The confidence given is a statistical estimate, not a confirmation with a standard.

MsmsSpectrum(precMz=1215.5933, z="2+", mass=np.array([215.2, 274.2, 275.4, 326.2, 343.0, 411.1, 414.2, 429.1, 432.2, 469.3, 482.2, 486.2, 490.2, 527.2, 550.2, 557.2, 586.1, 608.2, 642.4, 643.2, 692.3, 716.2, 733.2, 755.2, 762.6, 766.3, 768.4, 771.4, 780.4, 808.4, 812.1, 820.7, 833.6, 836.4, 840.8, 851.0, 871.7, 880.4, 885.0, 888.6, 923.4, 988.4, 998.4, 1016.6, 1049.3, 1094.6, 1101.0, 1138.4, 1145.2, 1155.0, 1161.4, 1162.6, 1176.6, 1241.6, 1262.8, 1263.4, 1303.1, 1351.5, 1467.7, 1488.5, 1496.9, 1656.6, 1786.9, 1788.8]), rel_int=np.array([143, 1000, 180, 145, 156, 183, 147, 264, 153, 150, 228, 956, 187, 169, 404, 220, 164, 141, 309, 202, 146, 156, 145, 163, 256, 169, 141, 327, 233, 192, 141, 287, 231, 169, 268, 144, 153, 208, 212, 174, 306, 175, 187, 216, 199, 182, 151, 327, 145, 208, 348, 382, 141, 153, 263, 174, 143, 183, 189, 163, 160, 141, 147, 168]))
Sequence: VDVDQSPDLAQTYNIEGVPDVR
Posterior probability: 0.99
Mods: none | Molecular formula: C104H164N28O39 | Precursor error: +0.4 ppm | Matched intensity: 32% | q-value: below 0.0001 | Order taken from the database: V1-D2, V3-D4, P7-T12, N14-I15, G17-V18, P19-D20, V21-R22
Fragment annotation:
- b2+, 215.2
- y2+, 274.2
- b4-H2O+, 411.1
- b4+, 429.1
- y4-NH3+, 469.3
- y4+, 486.2
- b5+, 557.2
- y6+, 642.4
- y7+, 771.4
- y16-H2O++, 885.0
- y9+, 998.4
- y10+, 1161.4
- y16+, 1786.9
- b16+, 1788.8

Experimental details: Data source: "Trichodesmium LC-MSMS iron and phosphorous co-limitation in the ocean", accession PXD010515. Source species: Trichodesmium erythraeum IMS101. Sample conditions: strain: IMS101. The digestion used trypsin. The mass spectrometer was Orbitrap Fusion. The fragment scans are low resolution (about ±0.5 m/z).